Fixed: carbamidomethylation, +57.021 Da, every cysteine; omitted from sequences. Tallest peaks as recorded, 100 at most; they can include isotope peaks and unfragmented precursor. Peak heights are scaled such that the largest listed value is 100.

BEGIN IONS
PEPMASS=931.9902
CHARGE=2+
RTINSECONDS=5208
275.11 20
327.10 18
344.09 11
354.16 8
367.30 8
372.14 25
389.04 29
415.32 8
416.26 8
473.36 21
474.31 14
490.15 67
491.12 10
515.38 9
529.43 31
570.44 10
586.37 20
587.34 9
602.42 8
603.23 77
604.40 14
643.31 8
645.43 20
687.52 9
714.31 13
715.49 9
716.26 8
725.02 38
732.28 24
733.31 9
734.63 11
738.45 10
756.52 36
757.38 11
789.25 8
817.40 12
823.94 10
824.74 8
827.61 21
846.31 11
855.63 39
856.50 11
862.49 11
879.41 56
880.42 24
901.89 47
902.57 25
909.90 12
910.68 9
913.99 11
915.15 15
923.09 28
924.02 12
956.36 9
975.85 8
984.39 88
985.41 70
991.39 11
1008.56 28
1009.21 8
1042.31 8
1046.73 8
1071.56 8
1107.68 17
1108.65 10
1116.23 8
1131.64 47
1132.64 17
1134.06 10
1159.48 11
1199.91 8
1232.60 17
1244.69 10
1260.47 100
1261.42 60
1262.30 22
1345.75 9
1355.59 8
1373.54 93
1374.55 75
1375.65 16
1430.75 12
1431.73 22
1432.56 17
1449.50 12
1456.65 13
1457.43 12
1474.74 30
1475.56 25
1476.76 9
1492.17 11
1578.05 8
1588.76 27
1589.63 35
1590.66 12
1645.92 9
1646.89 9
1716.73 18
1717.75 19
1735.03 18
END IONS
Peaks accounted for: y3 +GAK at 275.11 | y4 +N at 389.04 | y5 +T at 490.15 | y6 +I at 603.23 | y7 +E at 732.28 | y8 +F at 879.41 | y9 +E at 1008.56 | y10 +V at 1107.68 | y13^2 +GQR at 725.02 | y14^2 +E at 789.25 | b4 at 415.32 | b7 +GQR at 756.52 | b8 +V at 855.63 | b9 +E at 984.39 | b10 +F at 1131.64 | b11 +E at 1260.47 | b12 +I at 1373.54 | b13 +T at 1474.74 | b14 +N at 1588.76 | b15 +G at 1645.92 | b16 +A at 1716.73 | y4-NH3 at 372.14 | y7-H2O at 714.31 | y9-NH3 at 991.39 | b7-H2O at 738.45 | b12-H2O at 1355.59 | b13-H2O at 1456.65 | b12^2 or y12-H2O^2 at 687.52 | precursor-H2O^2 at 923.09 | y5 M+1 at 491.12 | y6 M+1 at 604.40 | y7 M+1 at 733.31 | b7 M+1 at 757.38 | b8 M+1 at 856.50 | y8 M+1 at 880.42 | b9 M+1 at 985.41 | y10 M+1 at 1108.65 | b10 M+1 at 1132.64 | b11 M+1 at 1261.42 | b12 M+1 at 1374.55 | b13 M+1 at 1475.56 | b15 M+1 at 1646.89 | b16 M+1 at 1717.75
Top hit: TLAEGQRVEFEITNGAK
Match confidence: high
Alternative assignments: none
Modifications: none
Formula: C80H131N23O28
Precursor mass error: +6.7 ppm
Explained intensity: 64%
Bonds covered: 12 of 16
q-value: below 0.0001
From protein: Cold shock-like protein CspE (cspE, P0A974)
Residues: 43-59
Observed mass: 1861.966 Da
Order not shown by the fragments: T1-A3, G5-R7

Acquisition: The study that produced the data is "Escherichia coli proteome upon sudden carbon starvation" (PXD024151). This sample is of Escherichia coli origin. Cleavage enzyme: trypsin. Peptides were fragmented with CID and the spectra were recorded on LTQ Orbitrap Elite. Fragment tolerance: 0.5 m/z.